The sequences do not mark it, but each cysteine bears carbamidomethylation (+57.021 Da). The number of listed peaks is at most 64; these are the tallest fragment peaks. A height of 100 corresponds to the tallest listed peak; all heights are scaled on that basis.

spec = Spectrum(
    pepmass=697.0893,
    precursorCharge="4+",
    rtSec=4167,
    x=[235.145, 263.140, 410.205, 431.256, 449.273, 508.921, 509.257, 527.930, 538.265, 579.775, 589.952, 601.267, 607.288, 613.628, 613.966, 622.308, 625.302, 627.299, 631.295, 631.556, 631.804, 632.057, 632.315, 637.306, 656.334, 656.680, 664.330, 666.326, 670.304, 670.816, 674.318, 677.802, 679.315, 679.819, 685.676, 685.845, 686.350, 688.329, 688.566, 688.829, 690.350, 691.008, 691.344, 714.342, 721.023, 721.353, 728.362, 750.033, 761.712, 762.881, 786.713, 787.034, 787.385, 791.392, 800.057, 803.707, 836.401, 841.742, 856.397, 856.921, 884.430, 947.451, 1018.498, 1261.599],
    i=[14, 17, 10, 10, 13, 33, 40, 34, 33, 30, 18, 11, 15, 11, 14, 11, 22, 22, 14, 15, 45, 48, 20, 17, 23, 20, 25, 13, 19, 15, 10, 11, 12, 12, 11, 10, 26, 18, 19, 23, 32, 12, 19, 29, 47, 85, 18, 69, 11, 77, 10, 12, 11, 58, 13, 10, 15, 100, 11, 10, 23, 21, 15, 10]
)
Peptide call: VYFQSPPGAAGEGPGGADDDGPVRRQGK (90%)
Modifications: none
Chemical formula: C119H181N37O41
Monoisotopic mass: 2784.3216 Da
Intensity explained: 63%
Species: Mus musculus
Precursor neutral mass: 2784.328 Da
Order not shown by the fragments: V1-Y2, P6-G8, G11-E12, G16-D20, G21-K28
Fragment assignments:
235.145: a(2)
263.140: b(2)
410.205: b(3)
449.273: y(8)++
508.921: y(15)+++
509.257: y(15)+++ isotope
527.930: y(16)+++
538.265: b(4)
589.952: y(18)+++
607.288: b(5)-H2O
613.628: y(19)+++
613.966: y(19)+++ isotope
625.302: b(5)
631.556: y(26)++++
631.804: y(26)++++ isotope
632.057: y(26)++++ 2nd isotope
637.306: y(20)+++
685.845: y(13)++
714.342: y(14)++
721.023: y(23)+++
721.353: y(23)+++ isotope
750.033: y(24)+++
762.881: y(15)++
791.392: y(16)++
841.742: y(26)+++
884.430: y(18)++
947.451: b(9)
1018.498: b(10)
1261.599: b(13)

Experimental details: The sample originates from Mus musculus. Experimental condition: run type: fraction series; strain: C57BL/6; material: cerebellum; extract: synaptosome fraction; treatment: DSSO cross-linking; fraction: SCX fraction 18. Digestion enzyme: trypsin. The fragmentation method was CID, and the measurements were made on LTQ Orbitrap Elite.